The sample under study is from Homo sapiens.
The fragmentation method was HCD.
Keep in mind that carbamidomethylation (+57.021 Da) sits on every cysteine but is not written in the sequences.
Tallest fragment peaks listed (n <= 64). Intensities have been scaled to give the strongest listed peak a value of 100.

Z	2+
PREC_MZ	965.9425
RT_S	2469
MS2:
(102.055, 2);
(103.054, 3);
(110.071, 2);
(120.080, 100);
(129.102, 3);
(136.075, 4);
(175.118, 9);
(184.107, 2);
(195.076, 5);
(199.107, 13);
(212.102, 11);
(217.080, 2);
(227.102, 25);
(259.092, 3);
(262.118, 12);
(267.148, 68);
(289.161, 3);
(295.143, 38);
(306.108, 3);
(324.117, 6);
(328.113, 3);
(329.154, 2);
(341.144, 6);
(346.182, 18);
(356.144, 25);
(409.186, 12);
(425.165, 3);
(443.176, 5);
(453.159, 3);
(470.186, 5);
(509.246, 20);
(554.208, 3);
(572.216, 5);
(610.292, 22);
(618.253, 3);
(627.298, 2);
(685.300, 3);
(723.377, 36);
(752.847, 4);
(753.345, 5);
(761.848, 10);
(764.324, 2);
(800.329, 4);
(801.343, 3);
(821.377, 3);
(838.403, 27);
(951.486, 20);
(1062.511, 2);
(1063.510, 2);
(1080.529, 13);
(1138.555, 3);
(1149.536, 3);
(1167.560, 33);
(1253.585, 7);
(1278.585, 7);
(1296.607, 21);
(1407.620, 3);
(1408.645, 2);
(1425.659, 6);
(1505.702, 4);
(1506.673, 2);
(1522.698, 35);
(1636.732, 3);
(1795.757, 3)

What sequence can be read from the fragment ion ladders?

The precursor at m/z 965.9425 with charge 2+ has a neutral mass of 1929.870 Da.

The y ladder begins at 19.018 (water plus a proton) and is read from the C-terminus:
y1 175.118: +156.100 = R
y2 289.161: +114.043 = N
y3 346.182: +57.021 = G
y4 509.246: +163.064 = Y
y5 610.292: +101.046 = T
y6 723.377: +113.085 = L/I
y7 838.403: +115.026 = D
y8 951.486: +113.083 = L/I
y9 1080.529: +129.043 = E
y10 1167.560: +87.031 = S
y11 1296.607: +129.047 = E
y13 1522.698: +226.091 = possibly E + P (order not shown)
y14 1636.732: +114.034 = N
Subtract the last y ion from the whole peptide (MH+): 294.15 = maybe F + F

b ions: N-terminus first, starting mass one proton (1.007):
b2 295.143: +294.136 = maybe F + F
b3 409.186: +114.043 = N
b? 764.324: +355.138 = a gap, not read here

These steps get as far as <gap 294.136>N<gap 226.091>ESELDLTYGNR, leaving the gaps open. Any L could be I.

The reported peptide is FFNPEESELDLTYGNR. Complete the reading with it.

FF accounts for the 294.136 gap (calc. 294.137).
PE accounts for the 226.091 gap (calc. 226.095).
Whole peptide: calculated 1929.874 Da, measured 1929.870.

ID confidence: confident, 99%
Interpreted peaks:
175.118 → y1 +R
289.161 → y2 +N
346.182 → y3 +G
509.246 → y4 +Y
610.292 → y5 +T
723.377 → y6 +L
838.403 → y7 +D
951.486 → y8 +L
1080.529 → y9 +E
1167.560 → y10 +S
1296.607 → y11 +E
1522.698 → y13 +PE
761.848 → y13++
1636.732 → y14 +N
295.143 → b2 +FF
409.186 → b3 +N
764.324 → b6 +PEE
329.154 → y3-NH3
821.377 → y7-NH3
1062.511 → y9-H2O
1063.510 → y9-NH3
1278.585 → y11-H2O
752.847 → y13-H2O++
753.345 → y13-NH3++
618.253 → b5-NH3
267.148 → a2
184.107 → internal NP-CO
199.107 → internal PE-CO
212.102 → internal NP
217.080 → internal ES
227.102 → internal PE
259.092 → internal EE
262.118 → internal FN
341.144 → internal NPE
356.144 → internal PEE
443.176 → internal PEES
470.186 → internal NPEE
572.216 → internal PEESE
685.300 → internal PEESEL
102.055 → immonium E
120.080 → immonium F
136.075 → immonium Y